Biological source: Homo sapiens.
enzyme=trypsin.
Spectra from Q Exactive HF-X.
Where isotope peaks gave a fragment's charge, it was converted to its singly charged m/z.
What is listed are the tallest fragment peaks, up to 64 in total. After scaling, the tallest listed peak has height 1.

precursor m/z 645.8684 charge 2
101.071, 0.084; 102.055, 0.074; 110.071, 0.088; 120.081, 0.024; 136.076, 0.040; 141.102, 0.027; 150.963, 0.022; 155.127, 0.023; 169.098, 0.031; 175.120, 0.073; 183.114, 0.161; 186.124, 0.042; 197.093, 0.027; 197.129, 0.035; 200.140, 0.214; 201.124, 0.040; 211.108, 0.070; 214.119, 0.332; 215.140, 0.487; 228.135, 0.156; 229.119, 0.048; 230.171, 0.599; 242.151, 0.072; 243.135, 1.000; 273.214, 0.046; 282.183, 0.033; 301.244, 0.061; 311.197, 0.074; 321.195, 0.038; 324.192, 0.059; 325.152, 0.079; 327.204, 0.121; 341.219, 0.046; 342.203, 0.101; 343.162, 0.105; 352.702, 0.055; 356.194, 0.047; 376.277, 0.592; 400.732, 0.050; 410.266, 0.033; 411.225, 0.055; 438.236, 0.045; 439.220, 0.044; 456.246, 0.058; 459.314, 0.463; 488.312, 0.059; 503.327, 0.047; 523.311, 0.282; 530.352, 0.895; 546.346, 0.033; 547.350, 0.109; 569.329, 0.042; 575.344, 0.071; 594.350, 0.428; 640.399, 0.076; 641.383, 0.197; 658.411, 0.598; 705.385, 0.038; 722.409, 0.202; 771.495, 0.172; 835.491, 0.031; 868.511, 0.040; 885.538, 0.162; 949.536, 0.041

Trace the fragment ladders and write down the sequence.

The 2+ precursor ion, m/z 645.8684, has neutral mass 1289.722 Da.

The y series goes from the C-terminus, and its starting value is water plus a proton (19.018):
y1 376.277: +357.259 = K(+229.16)
y2 523.311: +147.034 = M(+15.99)
y3 594.350: +71.039 = A
y4 722.409: +128.059 = Q
y5 835.491: +113.082 = L/I
y6 949.536: +114.045 = N
MH+ - last y ion: 341.19 = a gap (residues unknown)

Stepping through the b ions from the N-terminus, beginning from a proton (1.007):
b2 243.135: +242.128 = a gap (could be E + L/I, in either order)
b3 342.203: +99.068 = V
b4 456.246: +114.043 = N
b5 569.329: +113.083 = L/I

That gives {242.128}VNLQAM[+15.9949]K[+229.1629]; these steps do not settle the rest. Any L could be I.

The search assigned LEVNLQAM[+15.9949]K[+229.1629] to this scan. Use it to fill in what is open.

The gap of 242.128 is LE, calculated 242.127.
Its calculated mass is 1289.722 Da, and the precursor gives 1289.722.

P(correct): 0.99
Peak annotations: 101.071: immonium Q; 102.055: immonium E; 215.140: a2; 230.171: tag ion; 243.135: b2; 324.192: b3-H2O; 325.152: internal EVN-H2O; 327.204: internal VNL; 342.203: b3; 343.162: internal EVN; 356.194: internal NLQ; 376.277: y1; 438.236: b4-H2O; 439.220: b4-NH3; 456.246: b4; 459.314: y2-CH4SO; 523.311: y2; 530.352: y3-CH4SO; 569.329: b5; 594.350: y3; 658.411: y4-CH4SO; 705.385: y4-NH3; 722.409: y4; 771.495: y5-CH4SO; 835.491: y5; 885.538: y6-CH4SO; 949.536: y6